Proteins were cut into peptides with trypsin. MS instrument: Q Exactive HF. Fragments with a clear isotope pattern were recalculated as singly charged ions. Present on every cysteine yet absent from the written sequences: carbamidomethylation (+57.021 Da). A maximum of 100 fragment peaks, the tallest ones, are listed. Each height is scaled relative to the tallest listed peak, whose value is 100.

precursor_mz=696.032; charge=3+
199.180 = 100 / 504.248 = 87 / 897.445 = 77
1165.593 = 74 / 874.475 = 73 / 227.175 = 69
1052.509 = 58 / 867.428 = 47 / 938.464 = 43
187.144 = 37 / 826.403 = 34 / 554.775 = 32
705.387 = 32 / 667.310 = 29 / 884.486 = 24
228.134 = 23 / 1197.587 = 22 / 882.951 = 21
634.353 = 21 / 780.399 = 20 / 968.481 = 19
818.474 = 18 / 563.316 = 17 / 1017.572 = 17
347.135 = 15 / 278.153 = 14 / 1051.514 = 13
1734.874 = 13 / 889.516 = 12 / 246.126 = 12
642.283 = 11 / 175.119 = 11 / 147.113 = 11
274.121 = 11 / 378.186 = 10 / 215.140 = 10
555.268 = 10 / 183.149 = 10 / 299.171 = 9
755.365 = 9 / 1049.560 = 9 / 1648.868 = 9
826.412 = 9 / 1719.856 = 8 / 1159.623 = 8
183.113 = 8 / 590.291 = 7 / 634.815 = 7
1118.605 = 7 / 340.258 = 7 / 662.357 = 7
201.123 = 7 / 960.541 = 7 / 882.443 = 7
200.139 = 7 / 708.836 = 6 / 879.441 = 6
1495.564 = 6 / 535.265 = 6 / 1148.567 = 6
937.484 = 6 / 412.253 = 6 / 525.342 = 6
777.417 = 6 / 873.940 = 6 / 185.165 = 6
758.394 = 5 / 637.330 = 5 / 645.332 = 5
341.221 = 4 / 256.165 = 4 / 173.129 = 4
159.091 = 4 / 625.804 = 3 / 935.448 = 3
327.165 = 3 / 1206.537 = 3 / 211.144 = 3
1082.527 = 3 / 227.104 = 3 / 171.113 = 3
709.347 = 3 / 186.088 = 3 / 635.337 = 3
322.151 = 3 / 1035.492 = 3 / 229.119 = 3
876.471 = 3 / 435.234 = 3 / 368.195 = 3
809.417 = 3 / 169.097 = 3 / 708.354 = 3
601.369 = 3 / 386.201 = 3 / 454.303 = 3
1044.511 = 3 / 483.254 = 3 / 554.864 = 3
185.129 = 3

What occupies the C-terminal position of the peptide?
Arginine (R).

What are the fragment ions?
y_1 175.12 | y_5 563.32 | y_6 634.35 | y_7 705.39 | y_8 818.47 | y_9 889.52 | y_10 960.54 | y_11 1017.57 | y_12 1118.61 | b_7 642.28 | b_8 755.37 | b_8^2 378.19 | b_9 826.40 | b_10 897.45 | b_11 968.48 | b_12^2 535.27 | b_14 1197.59 | b_15^2 634.82 | b_10-18 879.44 | b_12-18 1051.51 | b_13-18^2 554.78 | b_14-18^2 590.29 | b_15-18^2 625.80 | IAA internal 256.17

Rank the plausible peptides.
HGSSSSVIAAATGAALAASTSIR (prob. 0.99)

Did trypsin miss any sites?
Zero.

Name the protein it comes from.
Transcriptional repressor ILP1 (ILP1, Q9FNN3), residues 480 to 502.

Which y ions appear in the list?
y1, y5, y6, y7, y8, y9, y10, y11 and y12.

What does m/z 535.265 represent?
Ion b_12^2 is the peak at m/z 535.265: the first 12 residues (HGSSSSVIAAAT), charge 2+.